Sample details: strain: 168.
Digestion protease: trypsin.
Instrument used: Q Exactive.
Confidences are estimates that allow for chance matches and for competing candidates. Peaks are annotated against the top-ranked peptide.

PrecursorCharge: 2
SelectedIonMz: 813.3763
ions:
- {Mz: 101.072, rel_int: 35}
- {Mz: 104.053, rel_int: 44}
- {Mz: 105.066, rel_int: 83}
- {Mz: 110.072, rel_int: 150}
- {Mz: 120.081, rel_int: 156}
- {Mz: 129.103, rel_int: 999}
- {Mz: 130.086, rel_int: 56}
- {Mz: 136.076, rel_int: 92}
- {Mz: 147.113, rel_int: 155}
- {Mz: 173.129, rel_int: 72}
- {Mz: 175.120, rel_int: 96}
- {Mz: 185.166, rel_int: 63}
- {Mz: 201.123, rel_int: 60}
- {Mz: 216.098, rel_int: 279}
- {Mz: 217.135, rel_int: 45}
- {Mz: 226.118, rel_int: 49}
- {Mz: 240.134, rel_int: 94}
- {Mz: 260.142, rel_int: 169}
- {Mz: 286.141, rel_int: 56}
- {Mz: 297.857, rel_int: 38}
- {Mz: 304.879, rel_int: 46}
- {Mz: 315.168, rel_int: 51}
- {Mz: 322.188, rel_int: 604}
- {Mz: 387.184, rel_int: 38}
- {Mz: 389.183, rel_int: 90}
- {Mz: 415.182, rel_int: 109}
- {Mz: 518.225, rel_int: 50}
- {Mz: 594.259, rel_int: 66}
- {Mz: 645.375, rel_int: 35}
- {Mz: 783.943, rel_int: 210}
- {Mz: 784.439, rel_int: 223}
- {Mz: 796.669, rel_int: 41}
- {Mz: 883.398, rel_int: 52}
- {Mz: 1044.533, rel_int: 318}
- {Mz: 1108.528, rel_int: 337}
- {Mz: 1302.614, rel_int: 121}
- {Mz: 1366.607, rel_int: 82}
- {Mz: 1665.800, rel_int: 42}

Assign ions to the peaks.
175.120,y(1) +R
322.188,y(2) +F
883.398,y(6)
1108.528,y(8) +PQ
1366.607,y(10) +EE
260.142,b(2) +MK
389.183,b(3) +E
518.225,b(4) +E
1302.614,y(10)-CH4SO
387.184,internal KEE
101.072,immonium Q
104.053,immonium M
120.081,immonium F

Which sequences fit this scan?
MKEEPQWM(+15.99)LDFR
Probability: 98%
Competing matches: -